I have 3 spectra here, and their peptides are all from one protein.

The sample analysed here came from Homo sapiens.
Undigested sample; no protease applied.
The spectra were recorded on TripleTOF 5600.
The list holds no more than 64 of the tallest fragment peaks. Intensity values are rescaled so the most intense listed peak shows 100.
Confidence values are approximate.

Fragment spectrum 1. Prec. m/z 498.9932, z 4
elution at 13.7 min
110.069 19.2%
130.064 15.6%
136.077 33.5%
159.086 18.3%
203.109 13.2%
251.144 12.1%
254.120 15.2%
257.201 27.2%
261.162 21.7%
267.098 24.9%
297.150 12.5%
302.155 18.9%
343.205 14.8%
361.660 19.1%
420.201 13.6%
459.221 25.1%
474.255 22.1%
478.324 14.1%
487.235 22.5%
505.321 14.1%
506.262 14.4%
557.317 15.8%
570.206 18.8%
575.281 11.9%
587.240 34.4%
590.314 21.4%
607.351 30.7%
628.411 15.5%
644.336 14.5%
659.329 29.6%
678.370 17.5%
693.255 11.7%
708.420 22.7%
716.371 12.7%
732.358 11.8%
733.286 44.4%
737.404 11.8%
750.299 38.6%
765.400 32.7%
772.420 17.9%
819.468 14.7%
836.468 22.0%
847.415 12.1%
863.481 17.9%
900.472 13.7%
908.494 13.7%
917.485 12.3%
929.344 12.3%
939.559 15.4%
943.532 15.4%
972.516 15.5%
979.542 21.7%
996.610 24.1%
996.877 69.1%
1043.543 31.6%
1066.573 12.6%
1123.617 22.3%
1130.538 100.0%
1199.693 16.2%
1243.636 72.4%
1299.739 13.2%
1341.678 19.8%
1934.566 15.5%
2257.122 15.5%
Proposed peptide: DKDGNGYISAAELRHVM(ox)T
Probability: 0.99
Peak labels: 110.069 Imm-H; 136.077 Imm-Y; 267.098 y2; 570.206 b6-NH3; 587.240 b6; 659.329 y5; 708.420 y6-CH4SO; 732.358 y13++; 733.286 b7-NH3; 750.299 b7; 772.420 y6; 908.494 y8-CH4SO; 972.516 y8; 1043.543 y9; 1130.538 y10; 1243.636 y11

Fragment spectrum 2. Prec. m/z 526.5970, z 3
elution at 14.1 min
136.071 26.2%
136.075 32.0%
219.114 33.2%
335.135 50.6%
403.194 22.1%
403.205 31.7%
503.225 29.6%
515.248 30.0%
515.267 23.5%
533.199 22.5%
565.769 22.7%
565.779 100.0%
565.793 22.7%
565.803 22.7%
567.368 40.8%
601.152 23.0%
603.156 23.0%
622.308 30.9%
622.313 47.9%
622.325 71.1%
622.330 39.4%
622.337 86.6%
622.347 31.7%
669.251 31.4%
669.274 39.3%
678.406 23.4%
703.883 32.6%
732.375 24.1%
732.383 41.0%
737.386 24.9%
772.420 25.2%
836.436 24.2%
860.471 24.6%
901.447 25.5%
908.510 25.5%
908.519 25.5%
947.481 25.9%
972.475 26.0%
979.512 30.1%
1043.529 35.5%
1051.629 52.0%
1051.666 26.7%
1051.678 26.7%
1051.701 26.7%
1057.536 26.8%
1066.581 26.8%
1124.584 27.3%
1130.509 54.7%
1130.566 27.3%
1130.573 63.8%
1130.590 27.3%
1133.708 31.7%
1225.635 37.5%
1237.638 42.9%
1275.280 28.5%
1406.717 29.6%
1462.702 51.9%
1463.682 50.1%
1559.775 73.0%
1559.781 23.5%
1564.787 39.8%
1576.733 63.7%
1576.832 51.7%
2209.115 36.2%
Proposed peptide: NGYISAAELRHVM(ox)T
Probability: 0.98
Peak labels: 136.075 Imm-Y; 335.135 b3; 503.225 y4; 565.779 y10++; 622.325 y11++; 703.883 y12++; 732.375 y13++; 772.420 y6; 901.447 y7; 972.475 y8; 1043.529 y9; 1057.536 b10-H2O; 1130.566 y10; 1225.635 y11-H2O; 1406.717 y12; 1463.682 y13

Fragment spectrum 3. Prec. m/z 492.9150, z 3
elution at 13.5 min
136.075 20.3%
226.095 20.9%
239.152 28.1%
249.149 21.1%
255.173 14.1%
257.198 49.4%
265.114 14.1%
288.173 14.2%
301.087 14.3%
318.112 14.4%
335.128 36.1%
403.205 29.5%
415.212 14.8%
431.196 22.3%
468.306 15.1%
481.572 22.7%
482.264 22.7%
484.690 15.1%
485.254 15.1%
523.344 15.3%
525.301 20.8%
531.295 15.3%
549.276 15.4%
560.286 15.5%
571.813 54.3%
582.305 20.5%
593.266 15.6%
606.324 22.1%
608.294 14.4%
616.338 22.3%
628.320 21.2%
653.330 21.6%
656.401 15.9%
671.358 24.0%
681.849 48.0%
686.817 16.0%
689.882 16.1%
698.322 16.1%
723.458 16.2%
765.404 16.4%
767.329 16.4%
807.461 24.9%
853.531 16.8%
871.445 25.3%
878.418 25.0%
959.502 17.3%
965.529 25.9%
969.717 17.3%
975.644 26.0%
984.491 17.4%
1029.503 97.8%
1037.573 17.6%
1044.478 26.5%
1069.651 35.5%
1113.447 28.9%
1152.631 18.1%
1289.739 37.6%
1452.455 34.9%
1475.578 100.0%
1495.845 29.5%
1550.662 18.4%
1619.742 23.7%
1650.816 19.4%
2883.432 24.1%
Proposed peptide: NGYISAAELRHVM(ox)
Probability: 0.98
Peak labels: 136.075 Imm-Y; 265.114 y2; 318.112 b3-NH3; 335.128 b3; 431.196 b4-NH3; 571.813 y10++; 653.330 y11++; 671.358 y5; 681.849 y12++; 871.445 y7; 1029.503 y9

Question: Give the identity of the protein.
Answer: Calmodulin-1 (CALM1, P0DP23).

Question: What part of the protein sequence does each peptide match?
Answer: DKDGNGYISAAELRHVMT (94-111), NGYISAAELRHVM (98-110), NGYISAAELRHVMT (98-111).

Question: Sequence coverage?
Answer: The covered part amounts to 18 of 149 residues (12%).